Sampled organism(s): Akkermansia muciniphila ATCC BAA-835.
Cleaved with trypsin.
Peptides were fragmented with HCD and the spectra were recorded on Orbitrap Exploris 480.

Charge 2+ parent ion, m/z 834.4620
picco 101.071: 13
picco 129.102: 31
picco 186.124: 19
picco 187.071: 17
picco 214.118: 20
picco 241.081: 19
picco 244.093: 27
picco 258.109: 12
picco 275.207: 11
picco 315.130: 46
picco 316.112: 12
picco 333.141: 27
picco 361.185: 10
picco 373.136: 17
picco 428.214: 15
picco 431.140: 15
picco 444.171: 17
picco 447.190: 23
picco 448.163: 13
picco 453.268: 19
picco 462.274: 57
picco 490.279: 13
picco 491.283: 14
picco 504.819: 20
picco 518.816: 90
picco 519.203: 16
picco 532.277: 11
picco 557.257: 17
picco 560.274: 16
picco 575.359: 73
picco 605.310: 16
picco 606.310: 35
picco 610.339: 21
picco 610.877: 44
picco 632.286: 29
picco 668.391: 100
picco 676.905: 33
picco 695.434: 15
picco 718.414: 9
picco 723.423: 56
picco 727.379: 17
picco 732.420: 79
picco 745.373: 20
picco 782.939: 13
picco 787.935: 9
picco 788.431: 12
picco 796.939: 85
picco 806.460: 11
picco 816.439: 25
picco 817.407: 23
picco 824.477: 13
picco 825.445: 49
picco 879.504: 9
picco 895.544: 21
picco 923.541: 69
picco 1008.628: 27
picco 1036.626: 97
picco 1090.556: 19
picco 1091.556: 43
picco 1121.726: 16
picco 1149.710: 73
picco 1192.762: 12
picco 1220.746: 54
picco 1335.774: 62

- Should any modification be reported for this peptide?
  No.

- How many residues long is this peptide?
  It contains 15 residues.

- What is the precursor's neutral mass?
  Take the m/z, subtract 1.00728, multiply what remains by 2, and you get 1666.909 Da.

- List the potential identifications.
  KRTSHITVILADQEG
Estimated confidence: 99%

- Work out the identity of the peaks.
  333.141 (y3); 448.163 (y4); 519.203 (y5); 632.286 (y6); 745.373 (y7); 610.339 (b5); 723.423 (b6); 824.477 (b7); 923.541 (b8); 462.274 (b8^2); 1036.626 (b9); 518.816 (b9^2); 1149.710 (b10); 575.359 (b10^2); 1220.746 (b11); 610.877 (b11^2); 1335.774 (b12); 668.391 (b12^2); 732.420 (b13^2); 796.939 (b14^2); 187.071 (y2-H2O); 315.130 (y3-H2O); 316.112 (y3-NH3); 431.140 (y4-NH3); 806.460 (b7-H2O); 453.268 (b8-H2O^2); 787.935 (b14-H2O^2); 788.431 (b14-NH3^2); 695.434 (a6); 895.544 (a8); 1008.628 (a9); 825.445 (p-H2O^2); 244.093 (internal-DQ); 258.109 (internal-QE); 373.136 (internal-DQE); 428.214 (internal-LADQ); 444.171 (internal-ADQE); 101.071 (imm Q)

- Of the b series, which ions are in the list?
  b5, b6, b7, b8, b9, b10, b11, b12, b13 and b14.

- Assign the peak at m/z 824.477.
  The peak at m/z 824.477 belongs to b7, i.e. the first 7 residues (KRTSHIT), charge 1+.